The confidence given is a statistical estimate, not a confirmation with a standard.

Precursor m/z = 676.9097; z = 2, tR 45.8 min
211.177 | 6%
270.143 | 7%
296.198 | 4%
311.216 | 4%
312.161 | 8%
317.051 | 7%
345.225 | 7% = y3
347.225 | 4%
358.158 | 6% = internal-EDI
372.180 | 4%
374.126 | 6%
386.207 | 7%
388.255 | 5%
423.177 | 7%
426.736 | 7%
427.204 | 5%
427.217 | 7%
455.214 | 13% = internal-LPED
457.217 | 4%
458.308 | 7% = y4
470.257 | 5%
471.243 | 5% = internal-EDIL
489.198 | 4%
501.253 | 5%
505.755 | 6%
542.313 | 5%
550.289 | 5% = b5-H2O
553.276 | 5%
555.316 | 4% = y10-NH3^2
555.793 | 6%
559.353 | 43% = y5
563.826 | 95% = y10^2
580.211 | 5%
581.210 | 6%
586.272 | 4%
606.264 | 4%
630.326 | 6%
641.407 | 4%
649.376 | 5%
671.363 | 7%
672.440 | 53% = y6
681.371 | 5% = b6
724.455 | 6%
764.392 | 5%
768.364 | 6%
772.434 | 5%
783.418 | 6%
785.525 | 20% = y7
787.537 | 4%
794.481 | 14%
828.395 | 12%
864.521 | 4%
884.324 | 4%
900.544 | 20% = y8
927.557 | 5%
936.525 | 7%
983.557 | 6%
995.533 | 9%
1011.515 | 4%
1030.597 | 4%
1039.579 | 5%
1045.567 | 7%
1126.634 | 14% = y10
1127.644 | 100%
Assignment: LLPEDILTLVAR
Conf.: 99%
Modified residues: none
Elemental formula: C62H109N15O18
Error: -2.0 ppm
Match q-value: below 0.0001
Source protein: DoxX family protein (CCNA_03366, A0A0H3CC51)
Location: 22-33
Species: Caulobacter vibrioides
Precursor neutral mass: 1351.805 Da

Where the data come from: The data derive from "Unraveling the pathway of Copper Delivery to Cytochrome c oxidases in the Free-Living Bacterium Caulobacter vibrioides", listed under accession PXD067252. This sample is of Caulobacter vibrioides NA1000 origin. Protease: trypsin. Mass spectrometer used: timsTOF Pro.